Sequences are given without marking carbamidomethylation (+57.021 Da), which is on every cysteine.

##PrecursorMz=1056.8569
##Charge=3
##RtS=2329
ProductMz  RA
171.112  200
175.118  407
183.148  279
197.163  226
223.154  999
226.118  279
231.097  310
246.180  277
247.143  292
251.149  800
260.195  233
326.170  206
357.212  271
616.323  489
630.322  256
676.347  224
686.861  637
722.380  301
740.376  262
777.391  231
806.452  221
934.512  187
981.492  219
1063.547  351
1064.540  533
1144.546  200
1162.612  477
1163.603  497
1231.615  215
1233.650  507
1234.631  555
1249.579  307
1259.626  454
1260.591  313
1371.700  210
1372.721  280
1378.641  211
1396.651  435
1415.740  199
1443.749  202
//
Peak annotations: [(260.195, "y2"), (676.347, "y6"), (777.391, "y7"), (1249.579, "y11"), (1396.651, "y12"), (251.149, "b2"), (1259.626, "b11"), (630.322, "b11(2+)"), (1372.721, "b12"), (686.861, "b12(2+)"), (1443.749, "b13"), (722.380, "b13(2+)"), (1144.546, "y10-18"), (1378.641, "y12-18"), (223.154, "a2"), (171.112, "int(GI)"), (231.097, "int(TE)"), (247.143, "int(VF)")]
Top candidate: HILIDRDEN(-17.03)GILATEVFSEQQTSDDVLK
Certainty: less likely, 35%
Competing matches: none

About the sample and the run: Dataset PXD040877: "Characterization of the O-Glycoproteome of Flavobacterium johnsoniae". The sample was obtained from Flavobacterium johnsoniae UW101. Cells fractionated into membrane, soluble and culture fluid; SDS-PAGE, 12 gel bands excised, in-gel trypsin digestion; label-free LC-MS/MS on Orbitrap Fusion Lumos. The digestion used trypsin. Spectra from Orbitrap Fusion Lumos.